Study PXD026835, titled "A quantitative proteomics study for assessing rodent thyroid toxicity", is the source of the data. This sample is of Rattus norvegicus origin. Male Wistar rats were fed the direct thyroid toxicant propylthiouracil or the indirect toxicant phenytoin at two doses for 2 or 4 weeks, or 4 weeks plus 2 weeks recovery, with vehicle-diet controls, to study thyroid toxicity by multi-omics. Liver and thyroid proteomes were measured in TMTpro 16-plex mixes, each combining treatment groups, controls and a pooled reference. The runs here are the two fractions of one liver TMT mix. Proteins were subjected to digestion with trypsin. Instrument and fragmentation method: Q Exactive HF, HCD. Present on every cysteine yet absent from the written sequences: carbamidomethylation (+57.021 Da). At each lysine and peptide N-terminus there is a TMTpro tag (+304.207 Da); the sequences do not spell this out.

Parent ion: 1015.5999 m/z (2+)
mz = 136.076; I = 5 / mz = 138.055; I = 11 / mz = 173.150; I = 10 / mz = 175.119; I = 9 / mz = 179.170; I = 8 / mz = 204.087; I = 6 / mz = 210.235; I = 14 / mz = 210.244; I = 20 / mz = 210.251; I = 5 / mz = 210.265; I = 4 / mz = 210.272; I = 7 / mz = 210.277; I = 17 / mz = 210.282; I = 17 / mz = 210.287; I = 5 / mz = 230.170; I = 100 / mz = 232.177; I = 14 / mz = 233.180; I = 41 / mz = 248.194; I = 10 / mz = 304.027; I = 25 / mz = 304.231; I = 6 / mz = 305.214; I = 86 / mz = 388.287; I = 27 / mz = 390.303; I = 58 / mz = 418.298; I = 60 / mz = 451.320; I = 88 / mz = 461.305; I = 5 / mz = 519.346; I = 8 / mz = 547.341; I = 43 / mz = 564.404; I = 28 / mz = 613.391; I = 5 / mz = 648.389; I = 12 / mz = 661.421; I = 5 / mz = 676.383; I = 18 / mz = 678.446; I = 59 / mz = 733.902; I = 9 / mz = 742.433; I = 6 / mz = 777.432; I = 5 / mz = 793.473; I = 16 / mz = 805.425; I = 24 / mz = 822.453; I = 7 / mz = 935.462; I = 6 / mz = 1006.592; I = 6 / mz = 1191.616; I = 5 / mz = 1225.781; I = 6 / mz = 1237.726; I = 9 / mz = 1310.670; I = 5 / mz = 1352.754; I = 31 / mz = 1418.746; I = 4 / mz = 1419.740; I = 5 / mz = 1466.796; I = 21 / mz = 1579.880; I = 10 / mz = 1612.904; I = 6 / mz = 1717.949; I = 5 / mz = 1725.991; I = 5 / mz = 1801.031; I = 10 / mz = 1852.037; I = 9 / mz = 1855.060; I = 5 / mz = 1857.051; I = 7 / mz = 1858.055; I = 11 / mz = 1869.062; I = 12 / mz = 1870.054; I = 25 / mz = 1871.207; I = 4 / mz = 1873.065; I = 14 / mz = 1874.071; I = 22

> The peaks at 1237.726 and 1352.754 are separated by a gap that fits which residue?
A difference of 115.028 is observed; it matches aspartate (D), residue mass 115.027.

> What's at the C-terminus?
K, lysine.

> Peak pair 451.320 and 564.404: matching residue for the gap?
They sit 113.084 apart, and that matches leucine or isoleucine (L/I) (residue mass 113.084).

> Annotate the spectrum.
y1+ +K	451.320
y2+ +L	564.404
y3+ +N	678.446
y4+ +D	793.473
y5+ +K	1225.781
y5++	613.391
y7++ +EE	742.433
y8+ +E	1612.904
b1+ +I	418.298
b2+ +E	547.341
b3+ +E	676.383
b4+ +E	805.425
b5+ +K	1237.726
b6+ +D	1352.754
b7+ +N	1466.796
b7++	733.902
b8+ +L	1579.880
y3-NH3+	661.421
a1+	390.303
a2+	519.346
a3+	648.389
a4+	777.432
precursor-H2O++	1006.592
tag ion	305.214

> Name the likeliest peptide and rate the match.
1) IEEEKDNLK (0.99)

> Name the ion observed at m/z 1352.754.
The peak at m/z 1352.754 comes from b6+, that is, the first 6 residues (IEEEKD), charge 1+.